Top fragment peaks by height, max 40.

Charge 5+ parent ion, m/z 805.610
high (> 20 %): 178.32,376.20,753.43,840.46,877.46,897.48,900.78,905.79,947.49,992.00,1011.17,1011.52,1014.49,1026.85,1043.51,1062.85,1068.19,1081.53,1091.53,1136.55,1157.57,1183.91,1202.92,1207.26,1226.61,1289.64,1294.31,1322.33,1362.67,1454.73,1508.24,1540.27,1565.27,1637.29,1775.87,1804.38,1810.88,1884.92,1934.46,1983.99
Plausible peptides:
- QLFALYSGNDVTDISDDRFPKPPEIANGYVEHLFR, highly likely
Modifications: none; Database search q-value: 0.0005; Source protein: Haptoglobin-related protein (HPR, P00739); Organism: Homo sapiens; Observed mass: 4023.014 Da
Fragment matches: {"905.79": "y23^3+", "947.49": "z7", "877.46": "z15^2+", "1043.51": "z27^3+", "1091.53": "z29^3+", "1207.26": "z32^3+", "753.43": "c6", "840.46": "c7", "897.48": "c8", "1011.52": "c9", "1014.49": "c18^2+", "1136.55": "c20^2+", "1026.85": "c28^3+", "1202.92": "c32^3+", "1289.64": "c34^3+"}

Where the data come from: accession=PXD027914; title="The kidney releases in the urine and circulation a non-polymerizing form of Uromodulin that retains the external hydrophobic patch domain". Sample: Homo sapiens. Conditions of this sample: method: Orbitrap Fusion Lumos, trypsin digest, EThcD. Digestion protease: trypsin. Fragment ions were generated by EThcD.